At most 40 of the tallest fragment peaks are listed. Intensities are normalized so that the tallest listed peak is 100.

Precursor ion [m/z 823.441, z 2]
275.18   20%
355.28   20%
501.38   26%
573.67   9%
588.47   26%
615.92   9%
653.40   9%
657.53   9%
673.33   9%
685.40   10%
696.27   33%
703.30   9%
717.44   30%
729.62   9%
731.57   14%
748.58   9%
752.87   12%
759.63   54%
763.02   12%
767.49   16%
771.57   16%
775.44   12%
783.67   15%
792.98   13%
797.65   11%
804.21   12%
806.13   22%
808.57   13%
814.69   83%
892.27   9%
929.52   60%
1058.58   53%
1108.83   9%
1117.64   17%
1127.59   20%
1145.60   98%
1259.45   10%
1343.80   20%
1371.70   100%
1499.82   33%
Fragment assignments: b13 1371.70; b11 1145.60; parent-H2O²⁺ 814.69; b9 929.52; b10 1058.58; b14 1499.82; y6 717.44; y4 501.38; y5 588.47; a4 355.28; y2 275.18; b11-H2O 1127.59; a11 1117.64; y13²⁺ 731.57
Peptide candidates:
1) IAVVRSSTDESPEKK (very strong, 99%)
Mods: none; Monoisotopic mass: 1644.8683 Da; Share of listed intensity explained: 62%; Protein match: Exopolyphosphatase PRUNE1 isoform X1 (PRUNE1, A0A6J0U664); Residues: 495-509

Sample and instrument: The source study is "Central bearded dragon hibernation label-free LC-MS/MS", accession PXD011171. The analysed material came from Pogona vitticeps. The study profiles transcriptome and proteome changes across the hibernation season in a reptile, the central bearded dragon. Brain, heart and skeletal muscle were taken from three male animals per time point; proteomics compared late hibernation with 2 months post-arousal using label-free quantification. The protease used was trypsin. Instrument for these spectra: Orbitrap Fusion Lumos. Expect fragment mass errors of up to 0.5 m/z.